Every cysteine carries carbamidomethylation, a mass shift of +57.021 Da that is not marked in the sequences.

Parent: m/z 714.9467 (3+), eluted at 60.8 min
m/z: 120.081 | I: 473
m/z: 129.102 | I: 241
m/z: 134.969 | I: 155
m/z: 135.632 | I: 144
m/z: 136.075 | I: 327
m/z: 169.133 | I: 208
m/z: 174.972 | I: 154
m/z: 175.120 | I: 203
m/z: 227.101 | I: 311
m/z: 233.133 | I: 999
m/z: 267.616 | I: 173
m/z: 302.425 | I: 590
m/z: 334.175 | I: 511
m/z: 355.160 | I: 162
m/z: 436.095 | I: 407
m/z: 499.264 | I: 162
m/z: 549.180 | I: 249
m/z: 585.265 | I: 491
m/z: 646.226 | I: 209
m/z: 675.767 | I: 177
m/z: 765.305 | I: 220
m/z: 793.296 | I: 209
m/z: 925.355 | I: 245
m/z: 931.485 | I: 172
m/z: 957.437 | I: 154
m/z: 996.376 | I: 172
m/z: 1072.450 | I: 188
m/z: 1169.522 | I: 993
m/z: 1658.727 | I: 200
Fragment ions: 120.081 imm. F; 129.102 y1-H2O; 355.160 internal PEQ; 436.095 b3; 549.180 b4; 646.226 b5; 675.767 y11++; 765.305 y6; 793.296 b6; 996.376 y8
Possible sequences:
1. CCDLPFPEQACCAEEEK (prob. 90%)
PTMs: only the fixed ones
Formula: C86H131N23O33S4
Calculated monoisotopic mass: 2141.8162 Da
Intensity explained: 28%
Bond coverage: 6 of 16
Protein: Extracellular matrix protein 1 (ECM1, Q16610)
Residues: 449-465
Neutral mass: 2141.818 Da

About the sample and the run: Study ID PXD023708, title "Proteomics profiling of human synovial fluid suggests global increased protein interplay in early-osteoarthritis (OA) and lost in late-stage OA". The analysed material came from Homo sapiens. Experimental condition: material: synovial fluid; clinical group: knee osteoarthritis. Enzyme used for proteolysis: trypsin. The fragmentation method was HCD, and the measurements were made on Q Exactive HF-X.